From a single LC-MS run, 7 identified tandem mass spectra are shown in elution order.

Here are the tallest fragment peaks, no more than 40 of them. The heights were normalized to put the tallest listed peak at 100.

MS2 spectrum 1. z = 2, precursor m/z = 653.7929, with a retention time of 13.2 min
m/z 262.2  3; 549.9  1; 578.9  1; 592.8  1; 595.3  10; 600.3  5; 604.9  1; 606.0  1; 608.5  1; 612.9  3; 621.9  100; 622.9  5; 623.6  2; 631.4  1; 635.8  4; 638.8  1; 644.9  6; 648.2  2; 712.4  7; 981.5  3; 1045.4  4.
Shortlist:
  [TMT6plex]-SYDSSM[Oxidation]ESR, high
Annotated peaks: 595.3 [b3], 712.4 [y6], 644.9 [precursor-H2O^2+], 1045.4 [b7], 262.2 [y2]

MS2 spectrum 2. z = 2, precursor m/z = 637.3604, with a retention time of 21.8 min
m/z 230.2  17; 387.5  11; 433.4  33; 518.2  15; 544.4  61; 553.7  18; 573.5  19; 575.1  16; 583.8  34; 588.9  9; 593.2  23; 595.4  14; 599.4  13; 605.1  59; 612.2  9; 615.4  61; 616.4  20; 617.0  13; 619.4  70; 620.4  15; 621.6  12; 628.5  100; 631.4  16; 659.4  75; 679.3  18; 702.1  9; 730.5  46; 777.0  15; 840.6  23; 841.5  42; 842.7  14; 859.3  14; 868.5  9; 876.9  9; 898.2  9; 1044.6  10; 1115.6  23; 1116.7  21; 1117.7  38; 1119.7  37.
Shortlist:
  [TMT6plex]-GQEAPEGK[TMT6plex], very high
Annotated peaks: 628.5 [precursor-H2O^2+], 659.4 [y4], 544.4 [b3], 615.4 [b4], 730.5 [y5], 841.5 [b6], 433.4 [y2], 616.4 [b4 M+1], 842.7 [b6 M+1], 387.5 [a2]

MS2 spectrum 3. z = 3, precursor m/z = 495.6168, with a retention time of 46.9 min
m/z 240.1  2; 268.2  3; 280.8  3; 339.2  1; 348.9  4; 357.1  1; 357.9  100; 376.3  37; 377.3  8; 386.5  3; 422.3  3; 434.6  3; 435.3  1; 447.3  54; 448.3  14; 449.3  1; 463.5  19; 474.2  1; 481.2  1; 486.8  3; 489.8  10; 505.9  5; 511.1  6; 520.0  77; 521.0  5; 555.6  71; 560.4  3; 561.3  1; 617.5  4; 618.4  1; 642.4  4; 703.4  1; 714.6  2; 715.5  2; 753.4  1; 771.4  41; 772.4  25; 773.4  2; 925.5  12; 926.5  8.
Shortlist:
  [TMT6plex]-EGPEEPGLAK[TMT6plex], very high
Annotated peaks: 357.9 [y5^2+], 520.0 [b8^2+], 555.6 [b9^2+], 447.3 [y2], 771.4 [b5], 376.3 [y1], 772.4 [b5 M+1], 463.5 [b7^2+], 448.3 [y2 M+1], 925.5 [b7], 489.8 [precursor-H2O^3+], 926.5 [b7 M+1], 642.4 [b4], 617.5 [y4], 422.3 [y6^2+], 386.5 [b5^2+], 560.4 [y3], 486.8 [y7^2+], 280.8 [y3^2+], 714.6 [y5], 561.3 [y3 M+1], 618.4 [y4 M+1]

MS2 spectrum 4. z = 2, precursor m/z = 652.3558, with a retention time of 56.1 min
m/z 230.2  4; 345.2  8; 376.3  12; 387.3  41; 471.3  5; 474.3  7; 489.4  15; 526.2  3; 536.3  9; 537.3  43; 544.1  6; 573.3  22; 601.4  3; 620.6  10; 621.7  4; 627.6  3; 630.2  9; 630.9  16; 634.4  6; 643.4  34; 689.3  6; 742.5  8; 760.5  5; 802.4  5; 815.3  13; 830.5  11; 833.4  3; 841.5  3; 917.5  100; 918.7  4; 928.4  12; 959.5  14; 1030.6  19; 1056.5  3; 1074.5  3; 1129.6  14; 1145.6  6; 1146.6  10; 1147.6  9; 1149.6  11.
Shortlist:
  [TMT6plex]-DETNLDLVR, very high
Annotated peaks: 917.5 [b6], 387.3 [y3], 643.4 [precursor-H2O^2+], 1030.6 [b7], 959.5 [y8], 1129.6 [b8], 830.5 [y7], 345.2 [b1], 474.3 [b2], 689.3 [b4], 471.3 [y8-H2O^2+], 802.4 [b5], 918.7 [b6 M+1]

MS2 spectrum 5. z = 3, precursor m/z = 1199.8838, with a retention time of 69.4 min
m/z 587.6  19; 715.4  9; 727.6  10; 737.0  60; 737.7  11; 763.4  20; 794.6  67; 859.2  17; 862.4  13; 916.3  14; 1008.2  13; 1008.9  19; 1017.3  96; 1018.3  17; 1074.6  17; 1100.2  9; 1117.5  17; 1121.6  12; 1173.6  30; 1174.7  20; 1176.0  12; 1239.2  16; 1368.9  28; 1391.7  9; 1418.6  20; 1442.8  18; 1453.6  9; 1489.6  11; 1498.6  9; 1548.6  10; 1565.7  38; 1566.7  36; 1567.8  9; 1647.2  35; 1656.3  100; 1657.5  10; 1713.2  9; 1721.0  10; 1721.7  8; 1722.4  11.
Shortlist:
  [TMT6plex]-NNQETK[TMT6plex]PSDDENSDNSNEC[Carbamidomethyl]VVC[Carbamidomethyl]LSDLR, very high
Annotated peaks: 1017.3 [b14^2+], 794.6 [b10^2+], 737.0 [b9^2+], 1565.7 [y13], 1566.7 [y13 M+1], 1173.6 [b6], 1368.9 [b20^2+], 1418.6 [b21^2+], 763.4 [y6], 587.6 [b6^2+], 1117.5 [b16^2+], 859.2 [b11^2+], 1239.2 [b18^2+], 916.3 [b12^2+], 1008.2 [b14-H2O^2+], 862.4 [y7], 1121.6 [y9], 1489.6 [b22-NH3^2+ or b22-H2O^2+], 1548.6 [y13-NH3], 715.4 [b4], 1391.7 [y22^2+]

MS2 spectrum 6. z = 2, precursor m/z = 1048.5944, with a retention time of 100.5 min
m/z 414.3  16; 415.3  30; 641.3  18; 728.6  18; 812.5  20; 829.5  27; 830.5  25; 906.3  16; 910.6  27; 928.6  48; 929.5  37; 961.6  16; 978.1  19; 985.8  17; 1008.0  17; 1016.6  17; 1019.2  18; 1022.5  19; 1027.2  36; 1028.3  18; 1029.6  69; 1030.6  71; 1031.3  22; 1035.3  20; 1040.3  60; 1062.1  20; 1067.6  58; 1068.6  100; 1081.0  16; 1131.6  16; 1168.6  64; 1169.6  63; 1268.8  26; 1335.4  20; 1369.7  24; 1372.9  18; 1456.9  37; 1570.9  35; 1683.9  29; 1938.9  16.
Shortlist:
  [TMT6plex]-AIINSTVTPNMTFTK[TMT6plex], high
Annotated peaks: 1029.6 [b8], 1168.6 [y8], 1067.6 [y7], 928.6 [b7], 929.5 [b7 M+1], 910.6 [b7-H2O], 829.5 [b6], 812.5 [b6-NH3], 728.6 [y11^2+ or b5], 641.3 [b4], 414.3 [b2]

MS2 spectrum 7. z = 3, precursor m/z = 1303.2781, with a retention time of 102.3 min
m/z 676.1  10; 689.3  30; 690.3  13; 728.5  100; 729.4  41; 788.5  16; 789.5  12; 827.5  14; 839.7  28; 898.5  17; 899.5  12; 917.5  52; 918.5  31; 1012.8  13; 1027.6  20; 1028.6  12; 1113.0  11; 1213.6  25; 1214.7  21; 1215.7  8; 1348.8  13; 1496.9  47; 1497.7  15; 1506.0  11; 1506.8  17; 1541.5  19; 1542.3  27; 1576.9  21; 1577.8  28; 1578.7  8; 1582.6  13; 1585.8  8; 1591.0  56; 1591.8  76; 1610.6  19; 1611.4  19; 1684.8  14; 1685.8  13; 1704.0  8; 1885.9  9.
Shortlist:
  [TMT6plex]-EGSADVEPNQESLVAEAC[Carbamidomethyl]DTPEHWEAVPQSLAGR, high
Annotated peaks: 728.5 [y7], 1591.0 [b27^2+], 917.5 [b7], 729.4 [y7 M+1], 918.5 [b7 M+1], 689.3 [b5], 839.7 [y15^2+], 1213.6 [y11], 1214.7 [y11 M+1], 1576.9 [y14], 1027.6 [y10], 1541.5 [b26^2+], 1610.6 [y29^2+], 898.5 [y9], 788.5 [b6], 827.5 [y8], 1684.8 [b14], 690.3 [b5 M+1], 1012.8 [y18^2+], 1685.8 [b14 M+1], 1028.6 [y10 M+1], 1506.0 [b25^2+], 1113.0 [y20^2+], 676.1 [y12^2+], 1585.8 [b13]

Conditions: Sampled organism(s): Homo sapiens. Experimental condition: fraction: 5. Proteins were proteolysed with trypsin. Setup: Orbitrap Fusion Lumos, CID. Fragment m/z values are accurate only to about 0.5.